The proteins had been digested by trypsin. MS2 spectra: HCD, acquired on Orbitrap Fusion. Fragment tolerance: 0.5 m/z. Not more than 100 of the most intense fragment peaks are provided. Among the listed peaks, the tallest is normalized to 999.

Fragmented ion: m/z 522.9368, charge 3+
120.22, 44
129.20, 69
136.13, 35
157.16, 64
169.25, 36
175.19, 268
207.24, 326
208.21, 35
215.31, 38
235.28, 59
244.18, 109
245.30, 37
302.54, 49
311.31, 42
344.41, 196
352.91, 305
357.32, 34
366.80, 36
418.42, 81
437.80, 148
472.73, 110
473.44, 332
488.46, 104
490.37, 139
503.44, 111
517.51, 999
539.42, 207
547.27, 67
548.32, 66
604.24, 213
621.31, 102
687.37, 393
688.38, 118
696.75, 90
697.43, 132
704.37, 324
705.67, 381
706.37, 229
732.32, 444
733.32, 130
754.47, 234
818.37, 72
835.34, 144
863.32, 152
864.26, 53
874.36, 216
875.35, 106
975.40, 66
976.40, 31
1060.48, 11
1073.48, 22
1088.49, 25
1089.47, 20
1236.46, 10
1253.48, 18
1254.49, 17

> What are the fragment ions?
175.19 (y1); 704.37 (y5); 352.91 (y5++); 835.34 (y6); 418.42 (y6++); 539.42 (y9++); 705.67 (y12++); 547.27 (b5); 604.24 (b6); 302.54 (b6++); 732.32 (b7); 366.80 (b7++); 863.32 (b8); 1073.48 (b10); 1236.46 (b11); 687.37 (y5-NH3); 818.37 (y6-NH3); 129.20 (a1); 696.75 (b12++ or y12-H2O++); 120.22 (imm. F); 136.13 (imm. Y); 688.38 (y5-NH3 isotope); 733.32 (b7 isotope); 864.26 (b8 isotope)

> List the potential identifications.
RGFEGGQMPLYRR
Est. probability: 99%
Also possible: none close

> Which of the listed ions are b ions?
b5, b6, b7, b8, b10 and b11.

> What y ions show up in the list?
y1, y5, y6, y9 and y12.

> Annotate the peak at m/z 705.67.
The signal at m/z 705.67 is annotated y12++: the last 12 residues (GFEGGQMPLYRR), charge 2+.